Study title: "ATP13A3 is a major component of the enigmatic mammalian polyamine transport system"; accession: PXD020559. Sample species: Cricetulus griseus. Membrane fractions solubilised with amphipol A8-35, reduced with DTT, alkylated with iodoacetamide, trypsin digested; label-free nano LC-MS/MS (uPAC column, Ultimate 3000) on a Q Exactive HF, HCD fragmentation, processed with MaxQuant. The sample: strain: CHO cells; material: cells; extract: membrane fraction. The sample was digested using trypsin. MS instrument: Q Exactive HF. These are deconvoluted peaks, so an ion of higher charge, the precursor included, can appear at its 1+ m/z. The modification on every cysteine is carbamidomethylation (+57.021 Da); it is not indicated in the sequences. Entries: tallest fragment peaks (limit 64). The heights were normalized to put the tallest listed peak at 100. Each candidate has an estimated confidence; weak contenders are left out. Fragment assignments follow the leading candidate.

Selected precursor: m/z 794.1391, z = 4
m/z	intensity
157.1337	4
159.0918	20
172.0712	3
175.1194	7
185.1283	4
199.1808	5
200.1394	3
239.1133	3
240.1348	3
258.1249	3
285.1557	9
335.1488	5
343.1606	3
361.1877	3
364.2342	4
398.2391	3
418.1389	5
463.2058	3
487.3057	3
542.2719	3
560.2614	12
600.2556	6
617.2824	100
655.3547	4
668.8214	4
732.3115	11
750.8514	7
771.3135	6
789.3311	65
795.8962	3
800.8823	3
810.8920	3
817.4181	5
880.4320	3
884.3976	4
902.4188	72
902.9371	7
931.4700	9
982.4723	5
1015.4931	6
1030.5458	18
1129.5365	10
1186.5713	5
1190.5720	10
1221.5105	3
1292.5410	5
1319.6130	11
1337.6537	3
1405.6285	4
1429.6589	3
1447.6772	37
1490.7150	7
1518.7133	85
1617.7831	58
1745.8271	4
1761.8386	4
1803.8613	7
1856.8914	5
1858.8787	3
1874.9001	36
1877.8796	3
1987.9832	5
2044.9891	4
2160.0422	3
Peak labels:
175.1194  y1
335.1488  y2
463.2058  y3
560.2614  y4
617.2824  y5
732.3115  y6
789.3311  y7
902.4188  y8
1015.4931  y9
1129.5365  y10
1186.5713  y11
364.2342  b3
931.4700  b8
1030.5458  b9
1190.5720  b10
1319.6130  b11
1447.6772  b12
1518.7133  b13
1617.7831  b14
1803.8613  b15
1874.9001  b16
1987.9832  b17
2044.9891  b18
600.2556  y5-NH3
771.3135  y7-H2O
884.3976  y8-H2O
1429.6589  b12-H2O
750.8514  b13-H2O++
800.8823  b14-NH3++
1856.8914  b16-H2O
199.1808  a2
1490.7150  a13
157.1337  int. AL-CO
172.0712  int. GN
185.1283  int. AL
239.1133  int. TH
258.1249  int. WA
285.1557  int. LGN
343.1606  int. IGDG
398.2391  int. LGNI
418.1389  int. CEQ
159.0918  W immonium
Shortlist:
  LLHSTHQNVCEQAVWALGNIIGDGPQCR (99%)
Formula: C135H213N43O42S2; Bond coverage: 21 of 27; Neutral mass: 3172.527 Da; Residues whose order the peaks leave open: L1-H3, S4-N8